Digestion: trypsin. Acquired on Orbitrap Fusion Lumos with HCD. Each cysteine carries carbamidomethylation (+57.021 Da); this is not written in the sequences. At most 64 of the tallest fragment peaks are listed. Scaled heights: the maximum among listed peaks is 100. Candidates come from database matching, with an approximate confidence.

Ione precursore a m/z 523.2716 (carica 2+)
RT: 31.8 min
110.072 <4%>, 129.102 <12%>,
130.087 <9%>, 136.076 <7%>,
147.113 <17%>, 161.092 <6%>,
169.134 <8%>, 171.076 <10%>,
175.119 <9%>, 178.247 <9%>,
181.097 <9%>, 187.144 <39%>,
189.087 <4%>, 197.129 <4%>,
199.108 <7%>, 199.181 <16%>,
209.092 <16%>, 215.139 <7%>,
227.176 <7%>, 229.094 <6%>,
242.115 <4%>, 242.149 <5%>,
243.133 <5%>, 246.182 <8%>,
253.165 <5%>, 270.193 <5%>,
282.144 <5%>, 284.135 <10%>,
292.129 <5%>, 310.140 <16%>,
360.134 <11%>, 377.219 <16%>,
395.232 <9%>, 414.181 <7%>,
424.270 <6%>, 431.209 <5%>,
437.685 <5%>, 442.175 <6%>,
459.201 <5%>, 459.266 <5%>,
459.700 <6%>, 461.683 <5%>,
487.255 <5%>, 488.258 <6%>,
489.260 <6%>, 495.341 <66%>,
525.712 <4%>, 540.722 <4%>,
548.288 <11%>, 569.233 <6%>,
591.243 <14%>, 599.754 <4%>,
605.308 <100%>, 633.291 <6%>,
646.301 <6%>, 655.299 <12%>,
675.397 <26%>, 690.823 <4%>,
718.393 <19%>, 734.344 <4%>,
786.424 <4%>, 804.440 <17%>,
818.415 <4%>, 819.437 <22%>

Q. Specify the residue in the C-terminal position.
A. Lysine, symbol K.

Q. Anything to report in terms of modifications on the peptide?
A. No modification to report.

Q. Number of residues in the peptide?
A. The peptide has 10 residues.

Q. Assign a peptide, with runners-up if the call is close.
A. {"EPTIGGNMVK": "99%"}

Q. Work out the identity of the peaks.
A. 129.102 (y1-H2O), 130.087 (y1-NH3), 147.113 (y1), 199.108 (a2), 209.092 (b2-H2O), 229.094 (int. GGN), 246.182 (y2), 310.140 (b3-H2O), 360.134 (int. GGNM), 377.219 (y3), 548.288 (y5), 605.308 (y6), 718.393 (y7), 819.437 (y8)

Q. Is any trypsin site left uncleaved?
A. Zero missed sites.